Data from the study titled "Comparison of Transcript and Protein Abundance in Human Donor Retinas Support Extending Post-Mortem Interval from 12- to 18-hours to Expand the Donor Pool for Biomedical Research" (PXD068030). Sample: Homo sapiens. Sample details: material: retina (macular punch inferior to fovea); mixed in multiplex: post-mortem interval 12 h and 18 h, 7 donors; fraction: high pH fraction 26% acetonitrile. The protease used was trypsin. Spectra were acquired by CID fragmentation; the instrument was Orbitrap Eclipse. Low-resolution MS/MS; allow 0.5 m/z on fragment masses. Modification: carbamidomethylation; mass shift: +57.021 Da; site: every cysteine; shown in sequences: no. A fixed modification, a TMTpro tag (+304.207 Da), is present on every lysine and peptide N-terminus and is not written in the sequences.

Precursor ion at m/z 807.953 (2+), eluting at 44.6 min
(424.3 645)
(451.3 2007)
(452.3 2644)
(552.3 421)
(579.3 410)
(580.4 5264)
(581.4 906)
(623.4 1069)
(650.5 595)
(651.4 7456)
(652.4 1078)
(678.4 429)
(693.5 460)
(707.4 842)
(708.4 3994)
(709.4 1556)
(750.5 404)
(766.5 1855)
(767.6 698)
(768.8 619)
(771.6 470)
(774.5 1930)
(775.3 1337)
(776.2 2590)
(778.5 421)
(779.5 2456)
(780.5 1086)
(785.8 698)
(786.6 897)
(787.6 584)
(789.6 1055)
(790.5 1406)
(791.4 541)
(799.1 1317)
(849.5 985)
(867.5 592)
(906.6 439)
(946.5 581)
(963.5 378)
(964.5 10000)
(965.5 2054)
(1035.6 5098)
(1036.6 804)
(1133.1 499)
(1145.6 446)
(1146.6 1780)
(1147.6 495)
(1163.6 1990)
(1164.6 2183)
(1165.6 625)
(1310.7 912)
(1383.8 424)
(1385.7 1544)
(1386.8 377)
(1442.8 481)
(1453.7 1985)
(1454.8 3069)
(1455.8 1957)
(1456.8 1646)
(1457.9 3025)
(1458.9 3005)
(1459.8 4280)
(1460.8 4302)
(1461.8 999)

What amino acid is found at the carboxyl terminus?
The residue is lysine (K).

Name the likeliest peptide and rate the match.
FQAPTGEEK (99%)

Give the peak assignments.
964.5 y6 | 651.4 b3 | 580.4 y2 or b2 | 1035.6 y7 | 452.3 b1 | 1164.6 b8 | 965.5 y6 13C | 451.3 y1 | 1163.6 y8 | 766.5 y4 | 1146.6 y8-NH3 or b8-H2O | 709.4 y3 | 799.1 parent-H2O++ | 652.4 b3 13C | 623.4 a3 | 849.5 b5 | 1036.6 y7 13C | 767.6 y4 13C | 424.3 a1 | 1165.6 b8 13C | 867.5 y5 | 946.5 y6-H2O | 1145.6 y8-H2O | 906.6 b6 | 552.3 a2

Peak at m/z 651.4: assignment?
m/z 651.4 is due to b3, that is, the first 3 residues (FQA), charge 1+.

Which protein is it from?
Pleckstrin homology domain-containing family O member 2 (PLEKHO2, Q8TD55), residues 99 to 107.

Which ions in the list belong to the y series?
y1, y3, y4, y5, y6, y7 and y8.

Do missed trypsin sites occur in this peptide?
Zero.